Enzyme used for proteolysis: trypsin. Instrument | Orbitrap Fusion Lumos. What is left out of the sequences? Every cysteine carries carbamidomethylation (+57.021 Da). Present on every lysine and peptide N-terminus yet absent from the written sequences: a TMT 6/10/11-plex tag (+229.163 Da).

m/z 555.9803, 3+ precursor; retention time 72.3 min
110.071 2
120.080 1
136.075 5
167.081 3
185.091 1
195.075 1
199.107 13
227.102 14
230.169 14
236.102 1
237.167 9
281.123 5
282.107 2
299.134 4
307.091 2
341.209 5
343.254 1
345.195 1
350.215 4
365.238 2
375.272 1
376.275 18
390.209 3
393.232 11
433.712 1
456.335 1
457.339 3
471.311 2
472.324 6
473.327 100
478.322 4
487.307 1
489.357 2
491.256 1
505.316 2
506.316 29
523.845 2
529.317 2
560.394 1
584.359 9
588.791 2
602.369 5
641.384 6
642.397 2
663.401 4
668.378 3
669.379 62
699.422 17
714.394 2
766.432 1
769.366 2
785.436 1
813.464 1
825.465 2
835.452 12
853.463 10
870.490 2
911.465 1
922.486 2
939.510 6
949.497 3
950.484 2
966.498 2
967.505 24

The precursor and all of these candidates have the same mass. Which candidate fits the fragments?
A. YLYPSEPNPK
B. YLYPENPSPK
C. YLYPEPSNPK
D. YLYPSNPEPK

Chosen: D (YLYPSNPEPK). In terms of matched b and y ions, the counts are 9 for A, 7 for B, 7 for C and 13 for D.

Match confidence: very strong
Peak identities: 136.075 [Y immonium], 167.081 [int. PS-H2O], 185.091 [int. PS], 199.107 [int. PE-CO], 227.102 [int. PE], 230.169 [whole tag], 237.167 [y2^2], 281.123 [int. PSN-H2O], 299.134 [int. PSN], 341.209 [y4-H2O^2], 350.215 [y4^2], 365.238 [a1], 376.275 [y1], 393.232 [b1], 473.327 [y2], 478.322 [a2], 506.316 [b2], 584.359 [y3-H2O], 602.369 [y3], 641.384 [a3], 669.379 [b3], 699.422 [y4], 766.432 [b4], 813.464 [y5], 825.465 [a5], 835.452 [b5-H2O], 853.463 [b5], 939.510 [a6], 949.497 [b6-H2O], 950.484 [b6-NH3], 967.505 [b6]